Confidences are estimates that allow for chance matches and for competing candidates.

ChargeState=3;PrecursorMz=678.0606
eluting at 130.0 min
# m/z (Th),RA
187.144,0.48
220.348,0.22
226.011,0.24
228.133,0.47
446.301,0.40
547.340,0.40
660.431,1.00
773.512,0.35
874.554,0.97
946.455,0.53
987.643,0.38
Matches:
1. AGVIFEAEEVITLLTSVLK - 90%
Mods: none | Mass error: +4.7 ppm | Explained intensity: 83% | Source protein: Protein SopB (sopB, P62559) | Residues: 248-266 | Protein's organism: Escherichia coli | Neutral mass: 2031.160 Da | Order taken from the database: A1-V3, I4-E9, S16-K19
Peaks accounted for:
446.301 → y4
547.340 → y5
660.431 → y6
773.512 → y7
874.554 → y8
987.643 → y9
228.133 → b3
946.455 → b9

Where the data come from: The sample was taken from Escherichia coli. Experimental condition: strain: K-12; material: cell pellet; medium: M9 minimal medium with glucose. The protease used was trypsin. The fragmentation method was HCD, and the measurements were made on Q Exactive Plus.